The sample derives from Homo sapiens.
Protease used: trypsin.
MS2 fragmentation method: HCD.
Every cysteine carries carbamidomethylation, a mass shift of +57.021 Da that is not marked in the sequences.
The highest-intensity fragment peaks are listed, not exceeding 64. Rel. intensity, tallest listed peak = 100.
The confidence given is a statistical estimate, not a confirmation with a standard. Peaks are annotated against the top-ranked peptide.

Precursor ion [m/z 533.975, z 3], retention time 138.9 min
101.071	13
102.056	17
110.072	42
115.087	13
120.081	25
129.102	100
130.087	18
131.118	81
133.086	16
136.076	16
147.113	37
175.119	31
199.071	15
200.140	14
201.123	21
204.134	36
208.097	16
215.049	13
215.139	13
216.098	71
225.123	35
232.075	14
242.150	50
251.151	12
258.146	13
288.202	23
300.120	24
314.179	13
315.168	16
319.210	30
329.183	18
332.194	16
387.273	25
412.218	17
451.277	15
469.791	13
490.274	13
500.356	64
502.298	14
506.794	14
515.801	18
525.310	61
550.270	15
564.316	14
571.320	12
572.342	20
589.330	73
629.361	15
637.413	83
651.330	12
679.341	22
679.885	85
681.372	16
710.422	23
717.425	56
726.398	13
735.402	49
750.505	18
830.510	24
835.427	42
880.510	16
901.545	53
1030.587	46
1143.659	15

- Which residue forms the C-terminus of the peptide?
  Residue: lysine (K).

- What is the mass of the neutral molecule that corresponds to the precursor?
  1598.903 Da, i.e. (m/z − 1.00728) × 3.

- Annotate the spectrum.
  147.113 y(1)+; 204.134 y(2)+; 332.194 y(3)+; 502.298 y(5)+; 589.330 y(6)+; 717.425 y(7)+; 830.510 y(8)+; 901.545 y(9)+; 451.277 y(9)++; 1030.587 y(10)+; 515.801 y(10)++; 572.342 y(11)++; 629.361 y(12)++; 679.885 y(13)++; 242.150 b(2)+; 129.102 y(1)-H2O+; 130.087 y(1)-NH3+; 315.168 y(3)-NH3+; 571.320 y(6)-H2O+; 506.794 y(10)-H2O++; 735.402 y(14)-NH3++; 225.123 b(2)-NH3+; 258.146 int SGI; 329.183 int TNI; 101.071 Imm-Q; 102.056 Imm-E

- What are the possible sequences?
  1) LQTNIEALKSGIQGK (confident)

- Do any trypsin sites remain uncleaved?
  Yes: after K9 (1 in all).

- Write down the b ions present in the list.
  b2.

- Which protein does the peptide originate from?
  Myoferlin (MYOF, Q9NZM1), residues 667 to 681.

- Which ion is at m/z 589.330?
  m/z 589.330: y(6)+, the last 6 residues (SGIQGK), charge 1+.